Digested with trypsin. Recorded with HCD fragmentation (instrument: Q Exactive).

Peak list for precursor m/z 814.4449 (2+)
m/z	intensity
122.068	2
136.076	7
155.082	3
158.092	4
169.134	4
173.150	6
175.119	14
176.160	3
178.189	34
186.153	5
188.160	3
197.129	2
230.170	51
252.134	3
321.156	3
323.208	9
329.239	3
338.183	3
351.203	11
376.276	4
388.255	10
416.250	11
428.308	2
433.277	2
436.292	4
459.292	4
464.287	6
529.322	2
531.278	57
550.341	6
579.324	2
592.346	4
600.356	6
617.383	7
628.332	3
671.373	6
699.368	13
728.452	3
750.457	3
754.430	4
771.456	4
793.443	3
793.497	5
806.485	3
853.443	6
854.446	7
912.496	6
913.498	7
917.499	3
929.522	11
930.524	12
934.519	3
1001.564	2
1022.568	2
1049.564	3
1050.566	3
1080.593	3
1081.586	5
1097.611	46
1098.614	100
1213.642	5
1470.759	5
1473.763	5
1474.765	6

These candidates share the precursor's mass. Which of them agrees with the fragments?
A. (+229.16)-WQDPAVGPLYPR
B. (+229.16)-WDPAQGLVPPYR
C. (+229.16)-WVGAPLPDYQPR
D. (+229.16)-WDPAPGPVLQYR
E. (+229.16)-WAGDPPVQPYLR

D, i.e. (+229.16)-WDPAPGPVLQYR. Matching the b and y ions to the spectrum gives 2 for A, 8 for B, 2 for C, 11 for D and 3 for E.

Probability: 0.99
Assignments: {"531.278": "b2", "230.170": "tag ion", "1097.611": "y10", "175.119": "y1", "699.368": "b4", "930.524": "y8+i", "351.203": "int(PGPV)", "929.522": "y8", "416.250": "b1", "388.255": "a1", "136.076": "imm(Y)", "464.287": "int(PGPVL)", "853.443": "b6", "912.496": "y8-NH3", "671.373": "a4", "158.092": "y1-NH3", "592.346": "int(PGPVLQ)", "321.156": "y2-NH3", "1080.593": "y10-NH3", "1050.566": "b8+i", "1049.564": "b8", "338.183": "y2", "628.332": "b3", "252.134": "int(PGP)", "579.324": "y4"}